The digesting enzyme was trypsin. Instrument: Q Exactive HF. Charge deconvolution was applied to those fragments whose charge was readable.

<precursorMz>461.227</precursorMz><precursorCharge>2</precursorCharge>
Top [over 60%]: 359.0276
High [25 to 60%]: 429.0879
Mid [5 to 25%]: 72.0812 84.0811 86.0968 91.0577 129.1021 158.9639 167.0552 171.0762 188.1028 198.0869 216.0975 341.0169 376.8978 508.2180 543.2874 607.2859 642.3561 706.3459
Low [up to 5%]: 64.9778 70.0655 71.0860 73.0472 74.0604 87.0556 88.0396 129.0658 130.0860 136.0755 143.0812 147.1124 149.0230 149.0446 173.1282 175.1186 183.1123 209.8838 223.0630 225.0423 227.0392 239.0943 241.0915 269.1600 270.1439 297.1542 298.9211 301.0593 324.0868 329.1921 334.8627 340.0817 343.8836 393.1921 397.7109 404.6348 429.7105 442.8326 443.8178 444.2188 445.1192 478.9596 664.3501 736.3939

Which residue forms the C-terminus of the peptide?
Arginine (R)

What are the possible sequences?
NTVVDM[Oxidation]AR
Confidence: 0.99

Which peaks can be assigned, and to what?
72.0812 is imm. V; 74.0604 is imm. T; 87.0556 is a1; 88.0396 is imm. D; 175.1186 is y1; 188.1028 is a2; 198.0869 is b2-18; 216.0975 is b2; 297.1542 is b3-18; 329.1921 is y3-64; 393.1921 is y3; 444.2188 is y4-64; 508.2180 is y4; 543.2874 is y5-64; 607.2859 is y5; 642.3561 is y6-64

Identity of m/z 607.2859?
Assignment for m/z 607.2859: y5, i.e. the last 5 residues (VDMAR), charge 1+.

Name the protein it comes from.
Uncharacterized protein (NVIE_023940, A0A060HNA3), residues 248 to 255.